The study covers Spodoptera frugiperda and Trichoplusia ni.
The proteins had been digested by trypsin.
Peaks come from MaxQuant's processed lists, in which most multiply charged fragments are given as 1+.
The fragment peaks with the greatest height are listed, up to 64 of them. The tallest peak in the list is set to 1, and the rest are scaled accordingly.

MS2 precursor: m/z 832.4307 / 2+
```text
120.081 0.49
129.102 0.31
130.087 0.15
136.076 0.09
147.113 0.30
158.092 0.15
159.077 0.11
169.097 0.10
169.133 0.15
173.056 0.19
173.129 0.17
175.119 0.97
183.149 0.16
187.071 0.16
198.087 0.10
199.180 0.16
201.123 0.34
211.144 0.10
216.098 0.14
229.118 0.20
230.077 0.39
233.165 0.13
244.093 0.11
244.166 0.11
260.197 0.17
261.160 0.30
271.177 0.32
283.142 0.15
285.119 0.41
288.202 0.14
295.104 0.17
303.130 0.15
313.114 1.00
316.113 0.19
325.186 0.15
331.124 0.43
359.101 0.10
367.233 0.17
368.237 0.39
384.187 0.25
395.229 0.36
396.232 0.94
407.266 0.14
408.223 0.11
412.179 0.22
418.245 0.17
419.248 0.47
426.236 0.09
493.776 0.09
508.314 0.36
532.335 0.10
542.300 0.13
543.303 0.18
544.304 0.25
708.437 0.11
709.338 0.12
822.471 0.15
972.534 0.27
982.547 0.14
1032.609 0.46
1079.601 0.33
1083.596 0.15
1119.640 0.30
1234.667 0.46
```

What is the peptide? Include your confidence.
N(deam)GGTVDSPLNTVTFLK - almost certain, 98%

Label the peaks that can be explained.
313.114: b4-H2O; 120.081: imm(F); 1234.667: y11; 1032.609: y9; 331.124: b4; 230.077: b3; 508.314: y4; 129.102: y1-H2O; 147.113: y1; 1119.640: y10; 412.179: b5-H2O; 173.056: b2; 260.197: y2; 325.186: internal PLN; 303.130: a4; 130.087: y1-NH3; 822.471: y7; 407.266: y3; 216.098: internal GGT; 198.087: internal GGT-H2O; 426.236: internal PLNT

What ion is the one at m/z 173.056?
For m/z 173.056, the assignment is b2: the first 2 residues (NG), charge 1+.